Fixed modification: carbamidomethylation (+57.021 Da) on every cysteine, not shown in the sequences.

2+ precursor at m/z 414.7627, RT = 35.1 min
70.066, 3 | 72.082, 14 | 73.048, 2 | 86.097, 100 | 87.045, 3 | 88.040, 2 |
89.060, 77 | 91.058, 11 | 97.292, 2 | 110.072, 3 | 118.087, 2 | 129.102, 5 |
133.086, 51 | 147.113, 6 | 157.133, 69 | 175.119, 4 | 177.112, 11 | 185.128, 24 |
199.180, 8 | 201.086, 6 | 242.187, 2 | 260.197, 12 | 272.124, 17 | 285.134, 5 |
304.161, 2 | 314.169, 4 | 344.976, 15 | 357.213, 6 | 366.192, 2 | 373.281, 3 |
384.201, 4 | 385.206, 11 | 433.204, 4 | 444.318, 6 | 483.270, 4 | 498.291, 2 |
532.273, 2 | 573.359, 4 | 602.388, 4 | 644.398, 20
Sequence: ALAEALLK
How sure: very strong
Formula: C38H69N9O11
Mass error: -1.0 ppm
Share of listed intensity explained: 56%
Source protein: Serine hydroxymethyltransferase (glyA, Q9A8J6)
Taxon: Caulobacter vibrioides
Observed mass: 827.511 Da
Order not shown by the fragments: A1-L2
Ions assigned:
70.066, 3 = unknown | 72.082, 14 = unknown | 73.048, 2 = unknown | 86.097, 100 = immonium L/I | 87.045, 3 = unknown | 88.040, 2 = unknown |
89.060, 77 = unknown | 91.058, 11 = unknown | 97.292, 2 = unknown | 110.072, 3 = unknown | 118.087, 2 = unknown | 129.102, 5 = y1-H2O |
133.086, 51 = unknown | 147.113, 6 = y1 | 157.133, 69 = a2 | 175.119, 4 = unknown | 177.112, 11 = unknown | 185.128, 24 = b2 |
199.180, 8 = unknown | 201.086, 6 = internal AE | 242.187, 2 = y2-H2O | 260.197, 12 = y2 | 272.124, 17 = internal AEA | 285.134, 5 = unknown |
304.161, 2 = unknown | 314.169, 4 = internal LAE | 344.976, 15 = unknown | 357.213, 6 = a4 | 366.192, 2 = unknown | 373.281, 3 = y3 |
384.201, 4 = unknown | 385.206, 11 = b4 | 433.204, 4 = unknown | 444.318, 6 = y4 | 483.270, 4 = unknown | 498.291, 2 = unknown |
532.273, 2 = unknown | 573.359, 4 = y5 | 602.388, 4 = unknown | 644.398, 20 = y6

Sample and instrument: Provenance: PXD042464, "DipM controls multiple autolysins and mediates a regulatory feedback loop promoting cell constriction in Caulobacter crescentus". The sample under study is from Caulobacter vibrioides. Experimental condition: strain: NA1000 derivative; material: cells; extract: anti-FLAG co-immunoprecipitation after formaldehyde crosslinking. The enzyme used for digestion was trypsin. Note that the data were acquired on Q Exactive Plus with HCD fragmentation.